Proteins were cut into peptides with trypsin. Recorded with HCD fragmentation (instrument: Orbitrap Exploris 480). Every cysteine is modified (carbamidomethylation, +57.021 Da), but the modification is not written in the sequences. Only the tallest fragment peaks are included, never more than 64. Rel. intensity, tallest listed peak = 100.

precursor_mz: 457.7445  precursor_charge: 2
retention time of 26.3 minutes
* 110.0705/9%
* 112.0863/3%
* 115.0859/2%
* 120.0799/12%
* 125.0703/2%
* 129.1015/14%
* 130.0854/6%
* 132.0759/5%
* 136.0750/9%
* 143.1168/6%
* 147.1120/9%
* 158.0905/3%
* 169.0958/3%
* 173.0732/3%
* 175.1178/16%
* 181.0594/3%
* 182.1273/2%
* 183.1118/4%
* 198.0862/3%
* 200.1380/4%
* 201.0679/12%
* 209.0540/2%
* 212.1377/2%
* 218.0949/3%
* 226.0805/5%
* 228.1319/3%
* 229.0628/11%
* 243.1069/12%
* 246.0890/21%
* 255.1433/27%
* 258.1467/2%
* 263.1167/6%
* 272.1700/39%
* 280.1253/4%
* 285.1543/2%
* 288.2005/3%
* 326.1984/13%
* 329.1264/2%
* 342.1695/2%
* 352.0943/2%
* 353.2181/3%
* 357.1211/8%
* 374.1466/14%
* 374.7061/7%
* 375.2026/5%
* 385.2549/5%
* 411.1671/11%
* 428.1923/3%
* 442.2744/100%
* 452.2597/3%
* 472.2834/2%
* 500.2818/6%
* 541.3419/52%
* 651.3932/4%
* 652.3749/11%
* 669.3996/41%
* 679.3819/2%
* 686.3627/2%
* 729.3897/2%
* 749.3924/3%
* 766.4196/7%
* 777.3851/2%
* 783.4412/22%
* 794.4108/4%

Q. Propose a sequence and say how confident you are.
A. MNQVGIPR (99%)

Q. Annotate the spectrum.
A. immonium R-NH3 = 112.0863 | y1-NH3 = 158.0905 | y1 = 175.1178 | int QV-CO = 200.1380 | a2 = 218.0949 | int QV = 228.1319 | b2-NH3 = 229.0628 | int NQ = 243.1069 | b2 = 246.0890 | y2-NH3 = 255.1433 | y2 = 272.1700 | int QVG = 285.1543 | b3-NH3 = 357.1211 | b3 = 374.1466 | y3 = 385.2549 | y4 = 442.2744 | y5 = 541.3419 | y6-NH3 = 652.3749 | y6 = 669.3996 | y7-NH3 = 766.4196 | y7 = 783.4412

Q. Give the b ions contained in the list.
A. b2 and b3.